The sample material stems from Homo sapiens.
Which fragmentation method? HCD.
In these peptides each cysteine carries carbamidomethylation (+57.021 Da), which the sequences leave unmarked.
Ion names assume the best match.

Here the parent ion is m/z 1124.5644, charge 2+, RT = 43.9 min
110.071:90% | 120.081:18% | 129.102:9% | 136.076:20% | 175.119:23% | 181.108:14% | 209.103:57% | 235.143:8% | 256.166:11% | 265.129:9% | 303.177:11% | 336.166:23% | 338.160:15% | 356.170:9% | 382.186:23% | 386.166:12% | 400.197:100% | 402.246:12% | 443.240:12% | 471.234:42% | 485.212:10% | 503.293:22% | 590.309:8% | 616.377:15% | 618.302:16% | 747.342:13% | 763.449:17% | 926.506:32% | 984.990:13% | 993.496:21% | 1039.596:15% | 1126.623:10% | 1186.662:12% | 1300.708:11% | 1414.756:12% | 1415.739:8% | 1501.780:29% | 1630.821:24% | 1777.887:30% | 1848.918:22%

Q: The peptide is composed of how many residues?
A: It has 18 residues.

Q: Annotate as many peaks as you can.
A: 175.119: y(1) +R, 303.177: y(2) +Q, 402.246: y(3) +V, 503.293: y(4) +T, 616.377: y(5) +L, 763.449: y(6) +F, 926.506: y(7) +Y, 1039.596: y(8) +I, 1186.662: y(9) +F, 1300.708: y(10) +N, 1414.756: y(11) +N, 1501.780: y(12) +S, 1630.821: y(13) +E, 1777.887: y(14) +F, 1848.918: y(15) +A, 993.496: y(16)(2+) +H, 400.197: b(3) +YVH, 471.234: b(4) +A, 618.302: b(5) +F, 747.342: b(6) +E, 984.990: y(16)-17(2+), 382.186: b(3)-18, 235.143: a(2), 443.240: a(4), 590.309: a(5), 181.108: internal HA-28, 209.103: internal HA, 356.170: internal HAF, 485.212: internal HAFE, 110.071: imm(H), 120.081: imm(F), 136.076: imm(Y)

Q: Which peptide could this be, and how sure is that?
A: {"YVHAFESNNFIYFLTVQR": 0.99}

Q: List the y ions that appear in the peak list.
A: y1, y2, y3, y4, y5, y6, y7, y8, y9, y10, y11, y12, y13, y14, y15 and y16.

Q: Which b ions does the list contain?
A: b3, b4, b5 and b6.